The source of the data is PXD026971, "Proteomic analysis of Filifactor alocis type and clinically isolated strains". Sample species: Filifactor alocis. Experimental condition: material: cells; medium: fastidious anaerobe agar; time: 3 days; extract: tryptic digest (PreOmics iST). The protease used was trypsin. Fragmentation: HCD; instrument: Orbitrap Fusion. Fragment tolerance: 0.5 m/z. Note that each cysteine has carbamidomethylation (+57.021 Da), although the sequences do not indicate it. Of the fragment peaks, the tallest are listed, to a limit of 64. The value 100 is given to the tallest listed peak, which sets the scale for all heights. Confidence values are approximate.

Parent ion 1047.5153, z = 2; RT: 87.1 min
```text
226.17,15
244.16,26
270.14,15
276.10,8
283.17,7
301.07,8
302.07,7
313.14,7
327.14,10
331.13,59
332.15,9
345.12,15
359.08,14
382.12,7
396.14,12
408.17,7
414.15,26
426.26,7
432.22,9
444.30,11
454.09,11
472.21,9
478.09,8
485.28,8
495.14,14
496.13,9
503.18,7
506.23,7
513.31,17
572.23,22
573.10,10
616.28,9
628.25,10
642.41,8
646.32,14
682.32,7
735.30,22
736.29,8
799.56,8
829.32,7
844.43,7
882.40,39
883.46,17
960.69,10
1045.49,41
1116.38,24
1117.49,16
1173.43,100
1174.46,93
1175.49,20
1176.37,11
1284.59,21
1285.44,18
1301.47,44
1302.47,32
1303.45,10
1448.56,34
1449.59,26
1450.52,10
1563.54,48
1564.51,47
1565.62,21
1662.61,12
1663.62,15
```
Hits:
1) SSIGSVDFQGAYFYQISPK (99%)
Monoisotopic mass: 2093.0106 Da | Share of listed intensity explained: 79% | Protein: Beta propeller domain protein (HMPREF0389_01149, D6GSR2) | Protein positions: 620-638 | Neutral mass: 2093.016 Da
Assigned peaks:
```text
226.17,15 y2-H2O
244.16,26 y2
270.14,15 b3-H2O
276.10,8 ?
283.17,7 ?
301.07,8 ?
302.07,7 ?
313.14,7 y3-H2O
327.14,10 b4-H2O
331.13,59 y3
332.15,9 ?
345.12,15 b4
359.08,14 ?
382.12,7 ?
396.14,12 ?
408.17,7 ?
414.15,26 b5-H2O
426.26,7 y4-H2O
432.22,9 b5
444.30,11 y4
454.09,11 ?
472.21,9 ?
478.09,8 ?
485.28,8 ?
495.14,14 ?
496.13,9 ?
503.18,7 a6
506.23,7 ?
513.31,17 b6-H2O
572.23,22 y5
573.10,10 y5 isotope
616.28,9 ?
628.25,10 b7-H2O
642.41,8 y11-H2O²⁺
646.32,14 b7
682.32,7 ?
735.30,22 y6
736.29,8 y6 isotope
799.56,8 ?
829.32,7 ?
844.43,7 ?
882.40,39 y7
883.46,17 y7 isotope
960.69,10 y17²⁺
1045.49,41 y8
1116.38,24 y9
1117.49,16 y9 isotope
1173.43,100 y10
1174.46,93 y10 isotope
1175.49,20 ?
1176.37,11 ?
1284.59,21 y11-NH3
1285.44,18 y11-NH3 isotope
1301.47,44 y11
1302.47,32 y11 isotope
1303.45,10 ?
1448.56,34 y12
1449.59,26 y12 isotope
1450.52,10 ?
1563.54,48 y13
1564.51,47 y13 isotope
1565.62,21 ?
1662.61,12 y14
1663.62,15 y14 isotope
```